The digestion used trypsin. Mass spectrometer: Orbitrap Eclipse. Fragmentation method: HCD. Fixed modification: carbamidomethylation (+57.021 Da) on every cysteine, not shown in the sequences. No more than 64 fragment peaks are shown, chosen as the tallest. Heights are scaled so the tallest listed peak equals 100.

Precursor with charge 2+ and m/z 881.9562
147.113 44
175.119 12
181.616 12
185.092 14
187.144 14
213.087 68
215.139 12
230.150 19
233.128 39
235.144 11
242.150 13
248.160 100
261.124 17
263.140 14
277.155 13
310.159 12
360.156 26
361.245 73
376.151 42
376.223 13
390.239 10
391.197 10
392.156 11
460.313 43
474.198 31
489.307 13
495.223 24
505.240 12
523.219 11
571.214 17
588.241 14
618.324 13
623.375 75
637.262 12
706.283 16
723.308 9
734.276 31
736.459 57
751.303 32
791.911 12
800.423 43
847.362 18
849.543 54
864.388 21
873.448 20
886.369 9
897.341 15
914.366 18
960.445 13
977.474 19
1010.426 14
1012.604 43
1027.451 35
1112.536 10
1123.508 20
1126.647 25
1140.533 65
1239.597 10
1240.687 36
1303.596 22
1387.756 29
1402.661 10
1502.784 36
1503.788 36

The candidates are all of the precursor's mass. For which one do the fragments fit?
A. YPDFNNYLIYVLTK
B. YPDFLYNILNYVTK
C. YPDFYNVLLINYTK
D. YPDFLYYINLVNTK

Candidate A, YPDFNNYLIYVLTK. How many b and y ions does each candidate match? 23 for A, 9 for B, 9 for C and 9 for D.

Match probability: 99%
Marked peaks: 147.113 = y1; 185.092 = int PD-CO; 187.144 = int LT-CO; 213.087 = int PD; 215.139 = int LT; 230.150 = y2-H2O; 233.128 = a2; 235.144 = int YV-CO; 248.160 = y2; 261.124 = b2; 263.140 = int YV; 277.155 = int YL; 360.156 = int PDF; 361.245 = y3; 376.151 = b3; 376.223 = int IYV; 390.239 = int YLI; 391.197 = int NYL; 392.156 = int NNY; 460.313 = y4; 474.198 = int PDFN; 489.307 = int LIYV; 495.223 = a4; 505.240 = int NNYL; 523.219 = b4; 588.241 = int PDFNN; 623.375 = y5; 637.262 = b5; 723.308 = a6; 734.276 = b6-NH3; 736.459 = y6; 751.303 = b6; 791.911 = y13-NH3++; 800.423 = y13++; 849.543 = y7; 873.448 = precursor-NH3++; 886.369 = a7; 897.341 = b7-NH3; 914.366 = b7; 1010.426 = b8-NH3; 1012.604 = y8; 1027.451 = b8; 1112.536 = a9; 1123.508 = b9-NH3; 1126.647 = y9; 1140.533 = b9; 1240.687 = y10; 1303.596 = b10; 1387.756 = y11; 1402.661 = b11; 1502.784 = y12; 1503.788 = y12 isotope